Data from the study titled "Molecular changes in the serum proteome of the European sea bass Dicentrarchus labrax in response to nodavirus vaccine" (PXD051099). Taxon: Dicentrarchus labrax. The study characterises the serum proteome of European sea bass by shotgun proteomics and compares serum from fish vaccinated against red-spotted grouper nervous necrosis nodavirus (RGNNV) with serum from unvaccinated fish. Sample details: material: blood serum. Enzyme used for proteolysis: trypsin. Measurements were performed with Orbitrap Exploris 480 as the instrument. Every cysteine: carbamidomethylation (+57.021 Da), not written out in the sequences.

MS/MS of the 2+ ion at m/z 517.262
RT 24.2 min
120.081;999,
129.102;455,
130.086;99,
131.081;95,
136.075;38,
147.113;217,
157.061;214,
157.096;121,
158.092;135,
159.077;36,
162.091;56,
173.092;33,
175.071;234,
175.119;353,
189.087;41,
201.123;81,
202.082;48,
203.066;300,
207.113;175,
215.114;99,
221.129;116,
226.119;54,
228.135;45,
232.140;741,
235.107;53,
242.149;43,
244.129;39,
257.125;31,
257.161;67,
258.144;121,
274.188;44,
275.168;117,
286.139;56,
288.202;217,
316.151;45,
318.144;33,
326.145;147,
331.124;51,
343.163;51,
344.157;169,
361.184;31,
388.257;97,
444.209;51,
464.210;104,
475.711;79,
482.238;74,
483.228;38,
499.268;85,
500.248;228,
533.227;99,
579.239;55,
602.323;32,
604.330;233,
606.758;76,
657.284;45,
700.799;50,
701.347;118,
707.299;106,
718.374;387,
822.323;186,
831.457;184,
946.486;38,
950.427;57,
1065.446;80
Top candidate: SDLNSEIQK
Probability correct: 99%
Runners-up: none close
Modified residues: none
Intensity explained: 33%
Backbone bonds with an ion: 7 of 8
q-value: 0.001
What each peak is: 129.102 = y1-H2O, 130.086 = y1-NH3, 147.113 = y1, 175.071 = a2, 203.066 = b2, 257.161 = y2-H2O, 258.144 = y2-NH3, 275.168 = y2, 316.151 = b3, 331.124 = internal-NSE, 343.163 = internal-DLN, 388.257 = y3, 444.209 = internal-LNSE, 604.330 = y5, 701.347 = y6-NH3, 718.374 = y6, 831.457 = y7, 946.486 = y8
Likely also present: FSTFDKDQDSSDR (3+), giving 175.119 = y1, 235.107 = b2, 464.210 = y4, 579.239 = y5, 707.299 = y6, 822.323 = y7, 1065.446 = y9